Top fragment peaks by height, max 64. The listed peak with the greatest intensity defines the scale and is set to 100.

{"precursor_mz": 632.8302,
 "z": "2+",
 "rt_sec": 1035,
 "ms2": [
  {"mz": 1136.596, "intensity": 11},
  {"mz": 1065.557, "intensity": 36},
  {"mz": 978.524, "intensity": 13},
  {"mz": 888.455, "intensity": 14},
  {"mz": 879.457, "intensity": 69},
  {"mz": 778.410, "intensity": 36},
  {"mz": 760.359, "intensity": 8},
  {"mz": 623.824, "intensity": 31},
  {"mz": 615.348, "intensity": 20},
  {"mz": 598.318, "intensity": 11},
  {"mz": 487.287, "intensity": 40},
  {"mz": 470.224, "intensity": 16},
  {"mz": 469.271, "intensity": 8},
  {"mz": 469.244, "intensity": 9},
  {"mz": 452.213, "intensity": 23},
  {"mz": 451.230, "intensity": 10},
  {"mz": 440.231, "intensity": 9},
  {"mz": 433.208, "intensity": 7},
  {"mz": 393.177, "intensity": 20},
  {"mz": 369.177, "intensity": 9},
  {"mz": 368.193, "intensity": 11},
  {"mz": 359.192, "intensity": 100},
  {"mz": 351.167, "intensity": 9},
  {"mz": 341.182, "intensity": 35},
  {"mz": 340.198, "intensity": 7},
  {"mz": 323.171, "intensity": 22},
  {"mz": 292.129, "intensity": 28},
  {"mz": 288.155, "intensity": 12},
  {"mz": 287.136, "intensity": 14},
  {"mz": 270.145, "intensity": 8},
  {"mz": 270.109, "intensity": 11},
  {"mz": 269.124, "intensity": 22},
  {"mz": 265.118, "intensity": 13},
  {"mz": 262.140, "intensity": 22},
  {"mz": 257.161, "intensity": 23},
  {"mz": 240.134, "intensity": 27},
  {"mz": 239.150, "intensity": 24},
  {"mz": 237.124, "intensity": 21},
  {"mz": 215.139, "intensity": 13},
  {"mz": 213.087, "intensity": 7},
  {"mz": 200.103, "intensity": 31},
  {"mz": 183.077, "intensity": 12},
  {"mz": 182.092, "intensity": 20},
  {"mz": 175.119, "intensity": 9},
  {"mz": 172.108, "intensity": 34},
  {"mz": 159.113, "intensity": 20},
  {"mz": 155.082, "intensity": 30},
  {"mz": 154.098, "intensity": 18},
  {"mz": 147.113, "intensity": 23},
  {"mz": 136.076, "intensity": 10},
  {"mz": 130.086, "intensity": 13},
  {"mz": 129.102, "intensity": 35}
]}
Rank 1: QASVTYQKPDK
Confidence in the match: secure, 99%
Alternatives: none
Formula: C55H89N15O19 | Calculated mass: 1263.6459 Da | Mass error: -0.1 ppm | Matched intensity: 79% | Taxon: Homo sapiens | Residues whose order the peaks leave open: none
Identified fragments: 129.102 (y1-H2O); 130.086 (y1-NH3); 136.076 (immonium Y); 147.113 (y1); 172.108 (a2); 182.092 (b2-H2O); 183.077 (b2-NH3); 200.103 (b2); 213.087 (internal PD); 237.124 (internal TY-CO); 257.161 (internal QK); 262.140 (y2); 265.118 (internal TY); 269.124 (b3-H2O); 270.109 (b3-NH3); 270.145 (internal SVT-H2O); 287.136 (b3); 288.155 (internal SVT); 292.129 (internal YQ); 341.182 (y3-H2O); 359.192 (y3); 368.193 (b4-H2O); 369.177 (b4-NH3); 393.177 (internal TYQ); 440.231 (y7^2); 469.244 (b5-H2O); 470.224 (b5-NH3); 487.287 (y4); 598.318 (y5-NH3); 615.348 (y5); 623.824 (precursor-H2O^2); 760.359 (b7-H2O); 778.410 (y6); 879.457 (y7); 888.455 (b8-H2O); 978.524 (y8); 1065.557 (y9); 1136.596 (y10)

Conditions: Derived from Homo sapiens. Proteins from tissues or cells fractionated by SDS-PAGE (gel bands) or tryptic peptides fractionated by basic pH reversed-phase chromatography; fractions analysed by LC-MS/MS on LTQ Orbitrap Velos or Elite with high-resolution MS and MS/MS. Sample conditions: clinical group: histologically normal; time: adult; material: urinary bladder; extract: basic reversed-phase peptide fractionation; method: basic reversed-phase fractionation, LTQ Orbitrap Elite; fraction: 14. The sample was digested using trypsin. Fragmentation = HCD.